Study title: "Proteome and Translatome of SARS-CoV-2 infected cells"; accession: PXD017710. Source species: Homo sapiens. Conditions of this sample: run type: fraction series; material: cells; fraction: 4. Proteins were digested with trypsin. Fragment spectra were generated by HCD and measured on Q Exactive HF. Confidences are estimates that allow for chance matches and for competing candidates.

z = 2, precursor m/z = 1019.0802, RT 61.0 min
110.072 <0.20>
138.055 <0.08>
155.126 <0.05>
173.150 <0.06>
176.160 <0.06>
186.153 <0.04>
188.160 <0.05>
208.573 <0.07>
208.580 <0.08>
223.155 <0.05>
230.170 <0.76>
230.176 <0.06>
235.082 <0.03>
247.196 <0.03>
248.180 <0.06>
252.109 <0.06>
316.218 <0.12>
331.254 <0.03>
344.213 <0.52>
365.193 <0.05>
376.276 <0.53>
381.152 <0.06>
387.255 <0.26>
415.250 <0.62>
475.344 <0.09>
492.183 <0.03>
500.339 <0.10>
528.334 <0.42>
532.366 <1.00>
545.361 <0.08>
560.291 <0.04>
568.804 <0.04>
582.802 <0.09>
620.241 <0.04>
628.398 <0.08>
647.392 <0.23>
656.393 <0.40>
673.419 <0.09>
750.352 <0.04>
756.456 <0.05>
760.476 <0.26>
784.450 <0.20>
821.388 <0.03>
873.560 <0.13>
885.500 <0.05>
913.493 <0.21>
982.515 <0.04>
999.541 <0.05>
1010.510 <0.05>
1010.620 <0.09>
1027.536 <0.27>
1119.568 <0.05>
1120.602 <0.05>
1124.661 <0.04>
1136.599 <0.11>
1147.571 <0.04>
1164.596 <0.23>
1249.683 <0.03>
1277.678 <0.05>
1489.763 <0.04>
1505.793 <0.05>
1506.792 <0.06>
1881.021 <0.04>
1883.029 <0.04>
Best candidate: [TMT6plex]-NALQQENHIIDGVK[TMT6plex] - 99%
Modifications: a TMT 6/10/11-plex tag on the N-terminus and a TMT 6/10/11-plex tag on K14 | Molecular formula: C83[13C]8H151N23[15N]2O27 | Error: +1.9 ppm | Intensity explained: 84% | Cleavages seen: 13 of 13 | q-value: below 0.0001 | Protein's organism: Homo sapiens | Measured neutral mass: 2036.146 Da
What each peak is: 110.072 is H immonium; 230.170 is intact tag; 252.109 is internal NH; 316.218 is a1; 344.213 is b1; 365.193 is internal NHI; 376.276 is y1; 381.152 is internal ENH; 387.255 is a2; 415.250 is b2; 475.344 is y2; 500.339 is a3; 528.334 is b3; 532.366 is y3; 582.802 is b8++; 628.398 is a4; 647.392 is y4; 656.393 is b4; 756.456 is a5; 760.476 is y5; 784.450 is b5; 873.560 is y6; 885.500 is a6; 913.493 is b6; 999.541 is a7; 1010.510 is b7-NH3; 1010.620 is y7; 1027.536 is b7; 1124.661 is y8; 1136.599 is a8; 1147.571 is b8-NH3; 1164.596 is b8; 1249.683 is a9; 1277.678 is b9; 1505.793 is b11; 1506.792 is b11 13C